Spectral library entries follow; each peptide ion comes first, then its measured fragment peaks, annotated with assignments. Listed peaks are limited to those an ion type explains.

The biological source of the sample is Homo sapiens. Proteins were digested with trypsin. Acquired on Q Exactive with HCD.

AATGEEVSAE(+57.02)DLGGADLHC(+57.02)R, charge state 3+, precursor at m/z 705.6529
159.077 502 [TG internal]
173.092 64 [AT internal]
175.119 116 [y1]
187.072 148 [GE internal]
244.129 123 [b3]
258.111 79 [AE(+57.02) internal]
259.092 79 [EE internal]
270.109 107 [TGE-H2O internal]
283.140 97 [b4-H2O]
288.119 220 [TGE internal]
298.105 96 [GEE-H2O internal]
302.098 114 [E(+57.02)D internal]
316.114 214 [GEE internal]
335.150 297 [y2]
373.135 209 [AE(+57.02)D internal]
412.182 107 [b5-H2O]
414.692 82 [y7^2]
417.162 99 [TGEE internal]
443.206 183 [y8^2]
460.167 91 [SAE(+57.02)D internal]
472.209 340 [y3]
499.745 131 [y9^2]
541.225 67 [b6-H2O]
557.264 87 [y10^2]
559.234 59 [b6]
585.294 400 [y4]
640.294 64 [b7-H2O]
650.293 62 [y11^2]
685.810 78 [y12^2]
686.312 87 [y12^2+i]
700.320 250 [y5]
729.326 271 [y13^2]
771.356 123 [y6]
778.861 104 [y14^2]
779.362 148 [y14^2+i]
828.379 316 [y7]
843.382 97 [y15^2]
843.882 150 [y15^2+i]
885.400 999 [y8]
936.411 80 [y17^2]
936.916 141 [y17^2+i]
998.485 308 [y9]
1113.513 338 [y10]
1299.579 65 [y11]
1300.580 65 [y11+i]
1370.616 57 [y12]
1457.645 88 [y13]
1458.648 92 [y13+i]
Confidence in the match: 0.90